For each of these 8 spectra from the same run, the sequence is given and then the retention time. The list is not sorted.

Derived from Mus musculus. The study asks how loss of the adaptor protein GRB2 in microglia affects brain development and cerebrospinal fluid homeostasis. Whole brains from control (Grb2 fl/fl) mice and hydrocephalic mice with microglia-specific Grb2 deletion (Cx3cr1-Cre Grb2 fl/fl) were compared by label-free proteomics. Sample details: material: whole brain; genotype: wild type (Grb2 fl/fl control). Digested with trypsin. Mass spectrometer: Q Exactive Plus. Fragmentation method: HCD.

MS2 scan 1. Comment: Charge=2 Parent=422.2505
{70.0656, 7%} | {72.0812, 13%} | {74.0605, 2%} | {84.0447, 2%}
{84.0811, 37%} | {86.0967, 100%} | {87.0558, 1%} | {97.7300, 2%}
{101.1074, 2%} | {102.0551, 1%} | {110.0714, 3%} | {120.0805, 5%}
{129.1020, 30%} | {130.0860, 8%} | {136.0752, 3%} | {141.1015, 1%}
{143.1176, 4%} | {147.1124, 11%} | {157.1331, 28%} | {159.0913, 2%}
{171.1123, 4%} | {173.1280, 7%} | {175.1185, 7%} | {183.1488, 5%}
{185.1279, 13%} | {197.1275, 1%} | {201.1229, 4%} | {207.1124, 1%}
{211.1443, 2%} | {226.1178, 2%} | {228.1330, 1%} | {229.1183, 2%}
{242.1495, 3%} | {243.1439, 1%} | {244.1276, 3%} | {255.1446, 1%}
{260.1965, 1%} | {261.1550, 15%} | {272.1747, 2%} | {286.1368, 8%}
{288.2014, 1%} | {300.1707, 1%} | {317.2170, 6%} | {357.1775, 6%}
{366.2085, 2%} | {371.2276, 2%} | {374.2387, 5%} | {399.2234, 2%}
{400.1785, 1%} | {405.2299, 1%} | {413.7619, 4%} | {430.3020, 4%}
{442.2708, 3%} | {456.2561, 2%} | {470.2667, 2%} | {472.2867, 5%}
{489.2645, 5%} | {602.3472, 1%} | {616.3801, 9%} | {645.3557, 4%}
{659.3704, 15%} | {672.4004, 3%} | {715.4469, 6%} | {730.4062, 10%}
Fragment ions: 84.0811 imm. K-NH3 | 86.0967 imm. L/I | 87.0558 imm. N | 101.1074 imm. K | 129.1020 y1-H2O | 130.0860 y1-NH3 | 143.1176 internal-GL-CO | 147.1124 y1 | 157.1331 a2 | 171.1123 internal-GL | 185.1279 b2 | 201.1229 internal-LD-CO | 228.1330 internal-IN | 229.1183 internal-LD | 242.1495 b3 | 243.1439 y2-H2O | 244.1276 y2-NH3 | 261.1550 y2 | 286.1368 internal-GLD | 357.1775 internal-AGLD | 374.2387 y3 | 399.2234 internal-GLDI | 489.2645 y4 | 602.3472 y5 | 659.3704 y6 | 730.4062 y7
Interpretation: LAGLDINK (0.99)
tR = 58.4 min

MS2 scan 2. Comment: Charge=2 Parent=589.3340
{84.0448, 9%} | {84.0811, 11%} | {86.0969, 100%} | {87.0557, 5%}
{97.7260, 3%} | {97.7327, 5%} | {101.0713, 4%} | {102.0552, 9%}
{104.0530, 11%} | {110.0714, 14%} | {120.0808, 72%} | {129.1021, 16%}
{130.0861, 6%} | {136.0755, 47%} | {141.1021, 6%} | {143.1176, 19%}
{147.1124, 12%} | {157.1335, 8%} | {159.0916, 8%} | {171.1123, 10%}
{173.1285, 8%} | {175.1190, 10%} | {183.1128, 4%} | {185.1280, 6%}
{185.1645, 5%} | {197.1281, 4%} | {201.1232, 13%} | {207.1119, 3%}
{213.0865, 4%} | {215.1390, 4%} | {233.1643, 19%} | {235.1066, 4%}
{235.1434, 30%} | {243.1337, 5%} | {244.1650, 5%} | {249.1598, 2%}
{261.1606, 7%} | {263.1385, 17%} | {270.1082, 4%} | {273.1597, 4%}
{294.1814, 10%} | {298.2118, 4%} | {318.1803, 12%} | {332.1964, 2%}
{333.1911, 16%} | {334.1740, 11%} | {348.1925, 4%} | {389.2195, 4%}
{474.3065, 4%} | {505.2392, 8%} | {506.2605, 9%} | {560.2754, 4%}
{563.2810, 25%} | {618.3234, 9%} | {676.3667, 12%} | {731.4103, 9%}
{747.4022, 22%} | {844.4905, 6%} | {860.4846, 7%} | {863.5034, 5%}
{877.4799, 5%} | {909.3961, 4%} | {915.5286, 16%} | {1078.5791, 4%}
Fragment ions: 84.0811 imm. K-NH3 | 86.0969 imm. L/I | 129.1021 y1-H2O | 130.0861 y1-NH3 | 136.0755 imm. Y | 143.1176 internal-LG-CO | 147.1124 y1 | 157.1335 internal-AL-CO | 159.0916 imm. W | 171.1123 internal-LG | 185.1280 internal-AL | 207.1119 internal-YA-CO | 235.1066 internal-YA | 235.1434 a2 | 263.1385 b2 | 298.2118 internal-ALL | 333.1911 y2 | 334.1740 b3 | 348.1925 internal-YAL | 505.2392 y4 | 618.3234 y5 | 731.4103 y6 | 844.4905 y7 | 915.5286 y8
Interpretation: VYALLLGDWK (0.99)
tR = 134.9 min

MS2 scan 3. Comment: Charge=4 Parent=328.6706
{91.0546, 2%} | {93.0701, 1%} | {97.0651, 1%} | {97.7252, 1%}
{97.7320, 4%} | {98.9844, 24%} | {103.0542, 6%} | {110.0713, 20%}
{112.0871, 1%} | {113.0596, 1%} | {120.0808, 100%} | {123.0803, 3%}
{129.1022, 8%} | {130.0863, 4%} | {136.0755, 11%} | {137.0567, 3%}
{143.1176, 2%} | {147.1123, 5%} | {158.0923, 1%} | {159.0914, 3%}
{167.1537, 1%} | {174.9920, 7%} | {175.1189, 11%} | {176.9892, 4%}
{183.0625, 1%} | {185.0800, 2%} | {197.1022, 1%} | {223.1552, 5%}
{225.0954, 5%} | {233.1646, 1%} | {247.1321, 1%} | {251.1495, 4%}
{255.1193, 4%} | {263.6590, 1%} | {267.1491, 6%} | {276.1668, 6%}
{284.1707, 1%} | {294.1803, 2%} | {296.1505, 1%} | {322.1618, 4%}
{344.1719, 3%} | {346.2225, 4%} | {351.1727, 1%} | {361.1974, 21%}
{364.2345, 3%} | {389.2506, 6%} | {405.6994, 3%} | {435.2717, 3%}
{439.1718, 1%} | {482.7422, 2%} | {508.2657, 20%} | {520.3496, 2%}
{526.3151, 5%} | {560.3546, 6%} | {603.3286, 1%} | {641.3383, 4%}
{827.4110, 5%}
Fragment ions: 110.0713 imm. H | 112.0871 imm. R-NH3 | 120.0808 imm. F | 158.0923 y1-NH3 | 159.0914 imm. W | 175.1189 y1 | 223.1552 internal-HI-CO | 233.1646 a2 | 251.1495 internal-HI | 263.6590 y4++ | 276.1668 y2 | 322.1618 y7+++ | 351.1727 y8+++ | 389.2506 y3 | 405.6994 y6-NH3++ | 439.1718 internal-HWD | 482.7422 y7++ | 526.3151 y4 | 641.3383 y5 | 827.4110 y6
Interpretation: FLSHWDHITR (0.99)
tR = 79.7 min

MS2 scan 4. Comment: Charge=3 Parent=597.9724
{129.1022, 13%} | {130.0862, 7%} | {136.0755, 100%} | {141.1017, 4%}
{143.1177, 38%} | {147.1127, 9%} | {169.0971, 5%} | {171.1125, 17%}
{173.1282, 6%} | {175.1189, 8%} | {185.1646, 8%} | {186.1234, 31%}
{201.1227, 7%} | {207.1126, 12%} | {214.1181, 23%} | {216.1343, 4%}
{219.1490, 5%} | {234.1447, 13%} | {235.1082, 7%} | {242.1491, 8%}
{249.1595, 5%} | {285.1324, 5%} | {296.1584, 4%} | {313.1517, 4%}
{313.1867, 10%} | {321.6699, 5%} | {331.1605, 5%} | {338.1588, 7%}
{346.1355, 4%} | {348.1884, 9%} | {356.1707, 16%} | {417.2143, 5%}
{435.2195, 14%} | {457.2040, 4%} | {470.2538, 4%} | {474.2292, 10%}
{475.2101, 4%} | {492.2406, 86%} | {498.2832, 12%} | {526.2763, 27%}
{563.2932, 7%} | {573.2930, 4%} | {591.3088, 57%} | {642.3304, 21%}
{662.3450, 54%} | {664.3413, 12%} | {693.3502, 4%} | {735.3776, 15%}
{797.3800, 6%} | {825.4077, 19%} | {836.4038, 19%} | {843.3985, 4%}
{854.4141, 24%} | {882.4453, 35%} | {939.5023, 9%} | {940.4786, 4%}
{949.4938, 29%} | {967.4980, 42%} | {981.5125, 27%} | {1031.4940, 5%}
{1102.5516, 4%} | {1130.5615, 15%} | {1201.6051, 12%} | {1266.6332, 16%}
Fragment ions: 129.1022 y1-H2O | 130.0862 y1-NH3 | 136.0755 imm. Y | 143.1177 a2 | 147.1127 y1 | 171.1125 b2 | 173.1282 internal-SL-CO | 201.1227 internal-SL | 207.1126 internal-YA-CO | 216.1343 y2-H2O | 234.1447 y2 | 235.1082 internal-YA | 242.1491 b3 | 285.1324 internal-FH | 296.1584 y6++ | 331.1605 y3-NH3 | 346.1355 internal-GSNS | 348.1884 y3 | 356.1707 internal-AFH | 435.2195 y4 | 474.2292 y5-H2O | 475.2101 y5-NH3 | 492.2406 y5 | 498.2832 a5 | 526.2763 b5 | 573.2930 y6-H2O | 591.3088 y6 | 662.3450 y7 | 825.4077 y8 | 836.4038 b9-H2O | 854.4141 b9 | 939.5023 a10 | 949.4938 b10-H2O | 967.4980 b10 | 1130.5615 b11 | 1201.6051 b12 | 1266.6332 y13
Interpretation: AVAFHPSGSLYAVGSNSK (0.99)
Looks chimeric with: NVVFATGAYPR (2+, m/z 597.82): 175.1189 y1 | 214.1181 b2 | 313.1867 b3 | 563.2932 y5 | 664.3413 y6 | 735.3776 y7 | 882.4453 y8 | 981.5125 y9
tR = 71.1 min

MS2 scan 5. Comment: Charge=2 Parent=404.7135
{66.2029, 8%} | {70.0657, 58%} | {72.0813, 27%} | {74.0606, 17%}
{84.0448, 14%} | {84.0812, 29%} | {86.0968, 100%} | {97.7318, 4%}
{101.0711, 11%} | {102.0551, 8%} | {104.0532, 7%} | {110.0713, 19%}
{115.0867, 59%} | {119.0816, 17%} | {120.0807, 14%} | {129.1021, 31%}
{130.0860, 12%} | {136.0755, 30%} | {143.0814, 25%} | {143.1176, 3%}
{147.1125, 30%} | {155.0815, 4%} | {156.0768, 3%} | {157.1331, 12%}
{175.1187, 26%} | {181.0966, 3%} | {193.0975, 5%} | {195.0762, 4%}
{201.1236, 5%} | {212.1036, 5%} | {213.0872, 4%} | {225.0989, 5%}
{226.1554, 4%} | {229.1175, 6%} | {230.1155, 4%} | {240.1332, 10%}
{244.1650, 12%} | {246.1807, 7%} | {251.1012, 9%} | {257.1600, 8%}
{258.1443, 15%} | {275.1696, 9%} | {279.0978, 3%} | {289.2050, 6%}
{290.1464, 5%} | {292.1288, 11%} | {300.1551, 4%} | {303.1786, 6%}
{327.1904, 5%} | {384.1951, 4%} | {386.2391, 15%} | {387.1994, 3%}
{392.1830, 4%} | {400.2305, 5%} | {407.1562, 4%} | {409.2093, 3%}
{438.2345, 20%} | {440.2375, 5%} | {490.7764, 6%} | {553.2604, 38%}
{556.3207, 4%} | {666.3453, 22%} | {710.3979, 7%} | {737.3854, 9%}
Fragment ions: 84.0448 imm. Q-NH3 | 84.0812 imm. K-NH3 | 86.0968 imm. L/I | 101.0711 imm. Q | 115.0867 a2 | 129.1021 y1-H2O | 130.0860 y1-NH3 | 136.0755 imm. Y | 143.0814 b2 | 147.1125 y1 | 201.1236 internal-ID-CO | 229.1175 internal-ID | 251.1012 internal-DY-CO | 257.1600 y2-H2O | 258.1443 y2-NH3 | 275.1696 y2 | 279.0978 internal-DY | 292.1288 internal-YQ | 300.1551 internal-AID | 392.1830 internal-IDY | 407.1562 internal-DYQ | 438.2345 y3 | 553.2604 y4 | 666.3453 y5 | 737.3854 y6
Interpretation: AAIDYQK (0.99)
tR = 24.3 min

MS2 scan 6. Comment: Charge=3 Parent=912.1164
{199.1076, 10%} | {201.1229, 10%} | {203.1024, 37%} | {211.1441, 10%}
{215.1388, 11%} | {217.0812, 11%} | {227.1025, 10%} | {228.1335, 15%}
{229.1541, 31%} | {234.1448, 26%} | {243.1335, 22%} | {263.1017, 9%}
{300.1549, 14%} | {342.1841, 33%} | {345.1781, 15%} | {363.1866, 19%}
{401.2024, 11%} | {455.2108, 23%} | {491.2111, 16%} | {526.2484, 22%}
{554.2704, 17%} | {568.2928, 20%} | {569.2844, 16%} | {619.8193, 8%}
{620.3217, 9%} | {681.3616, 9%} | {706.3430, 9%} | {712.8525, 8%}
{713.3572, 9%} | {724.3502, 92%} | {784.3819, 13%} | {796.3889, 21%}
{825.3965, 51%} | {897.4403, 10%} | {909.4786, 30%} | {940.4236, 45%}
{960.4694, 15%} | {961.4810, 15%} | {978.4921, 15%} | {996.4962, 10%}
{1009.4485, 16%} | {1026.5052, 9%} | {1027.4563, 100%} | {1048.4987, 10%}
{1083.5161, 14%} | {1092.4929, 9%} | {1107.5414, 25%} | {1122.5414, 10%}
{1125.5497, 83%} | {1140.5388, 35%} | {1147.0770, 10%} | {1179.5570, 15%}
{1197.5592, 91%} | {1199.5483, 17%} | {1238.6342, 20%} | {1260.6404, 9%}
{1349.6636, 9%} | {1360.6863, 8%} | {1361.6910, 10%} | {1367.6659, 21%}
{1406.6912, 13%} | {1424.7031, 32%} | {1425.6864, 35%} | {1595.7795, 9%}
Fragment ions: 199.1076 internal-TP | 201.1229 internal-LS | 211.1441 internal-PI | 215.1388 internal-EL-CO | 217.0812 internal-SE | 227.1025 internal-PE | 228.1335 internal-GLG | 234.1448 y2 | 243.1335 internal-EL | 300.1549 internal-LEG | 342.1841 b3 | 345.1781 y3-H2O | 363.1866 y3 | 455.2108 internal-PELD | 491.2111 internal-PTYE | 526.2484 y4 | 568.2928 internal-PELDL | 681.3616 b6 | 706.3430 y6-H2O | 724.3502 y6 | 796.3889 b7 | 825.3965 y7 | 909.4786 b8 | 940.4236 y8 | 978.4921 b9-H2O | 996.4962 b9 | 1009.4485 y9-H2O | 1027.4563 y9 | 1107.5414 b10-H2O | 1125.5497 b10 | 1140.5388 y10 | 1179.5570 y11-H2O | 1197.5592 y11 | 1238.6342 b11 | 1349.6636 b12-H2O | 1367.6659 b12 | 1406.6912 b13-H2O | 1424.7031 b13
Interpretation: MPIPELDLSELEGLGLSDTPTYESK (0.98)
tR = 158.3 min

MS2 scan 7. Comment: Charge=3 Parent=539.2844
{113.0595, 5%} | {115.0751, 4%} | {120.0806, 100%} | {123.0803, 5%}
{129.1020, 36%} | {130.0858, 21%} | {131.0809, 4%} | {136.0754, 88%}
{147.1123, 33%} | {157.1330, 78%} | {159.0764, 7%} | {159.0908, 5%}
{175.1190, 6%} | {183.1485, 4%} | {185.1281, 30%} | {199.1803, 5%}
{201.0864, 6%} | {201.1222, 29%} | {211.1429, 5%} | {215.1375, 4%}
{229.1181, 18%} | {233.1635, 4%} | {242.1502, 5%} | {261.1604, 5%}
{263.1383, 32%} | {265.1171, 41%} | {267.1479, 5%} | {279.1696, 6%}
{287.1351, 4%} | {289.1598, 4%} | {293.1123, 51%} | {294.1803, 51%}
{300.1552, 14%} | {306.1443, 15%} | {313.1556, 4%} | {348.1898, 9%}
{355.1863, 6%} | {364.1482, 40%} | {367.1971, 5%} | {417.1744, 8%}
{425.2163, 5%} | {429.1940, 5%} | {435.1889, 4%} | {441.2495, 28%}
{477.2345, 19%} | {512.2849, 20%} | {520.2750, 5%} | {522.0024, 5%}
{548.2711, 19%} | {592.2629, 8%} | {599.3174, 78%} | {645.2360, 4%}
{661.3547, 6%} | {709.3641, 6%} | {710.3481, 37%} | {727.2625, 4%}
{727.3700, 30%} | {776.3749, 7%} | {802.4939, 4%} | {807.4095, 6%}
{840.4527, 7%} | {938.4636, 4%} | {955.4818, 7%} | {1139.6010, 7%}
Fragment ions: 120.0806 imm. F | 129.1020 y1-H2O | 130.0858 y1-NH3 | 131.0809 internal-SA-CO | 136.0754 imm. Y | 147.1123 y1 | 157.1330 a2 | 159.0764 internal-SA | 185.1281 b2 | 201.0864 internal-EA | 201.1222 internal-LD-CO | 229.1181 internal-LD | 242.1502 internal-LQ | 265.1171 internal-YE-CO | 287.1351 internal-QSA | 293.1123 internal-YE | 294.1803 y2 | 300.1552 internal-ALD | 306.1443 internal-SAF | 348.1898 b3 | 355.1863 y6-H2O++ | 364.1482 internal-YEA | 429.1940 internal-EALD | 441.2495 y3 | 477.2345 b4 | 512.2849 y4 | 520.2750 a5 | 548.2711 b5 | 599.3174 y5 | 661.3547 b6 | 709.3641 y6-H2O | 710.3481 y6-NH3 | 727.3700 y6 | 776.3749 b7 | 840.4527 y7 | 938.4636 y8-NH3 | 955.4818 y8 | 1139.6010 y10
Interpretation: ALYEALDLQSAFFK (0.99)
tR = 149.1 min

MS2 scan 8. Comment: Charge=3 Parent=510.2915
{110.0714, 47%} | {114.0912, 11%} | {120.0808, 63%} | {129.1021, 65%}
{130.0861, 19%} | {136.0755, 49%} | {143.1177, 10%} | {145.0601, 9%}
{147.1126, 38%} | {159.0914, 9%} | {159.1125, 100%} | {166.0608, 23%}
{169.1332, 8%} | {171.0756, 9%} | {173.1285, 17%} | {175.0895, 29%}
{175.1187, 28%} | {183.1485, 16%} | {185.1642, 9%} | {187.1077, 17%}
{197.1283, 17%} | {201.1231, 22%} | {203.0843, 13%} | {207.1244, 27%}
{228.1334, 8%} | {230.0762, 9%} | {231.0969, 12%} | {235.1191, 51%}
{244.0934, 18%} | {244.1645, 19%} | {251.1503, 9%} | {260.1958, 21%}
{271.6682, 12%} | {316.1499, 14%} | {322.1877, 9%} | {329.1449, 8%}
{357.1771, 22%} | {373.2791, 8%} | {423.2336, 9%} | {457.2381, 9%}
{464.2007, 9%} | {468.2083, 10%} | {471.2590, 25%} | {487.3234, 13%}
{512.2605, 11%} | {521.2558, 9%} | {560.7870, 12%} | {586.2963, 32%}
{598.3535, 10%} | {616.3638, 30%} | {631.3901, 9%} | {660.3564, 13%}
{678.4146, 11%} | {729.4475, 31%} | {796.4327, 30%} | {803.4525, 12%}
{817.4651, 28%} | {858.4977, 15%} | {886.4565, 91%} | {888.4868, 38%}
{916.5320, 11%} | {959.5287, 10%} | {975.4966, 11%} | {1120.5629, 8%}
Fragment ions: 129.1021 y1-H2O | 130.0861 y1-NH3 | 147.1126 y1 | 244.1645 y4++ | 260.1958 y2 | 373.2791 y3 | 471.2590 b4 | 487.3234 y4 | 598.3535 y5-H2O | 616.3638 y5 | 729.4475 y6 | 858.4977 y7 | 959.5287 y8
Interpretation: IKNDVTELENLIK (0.99)
tR = 112.1 min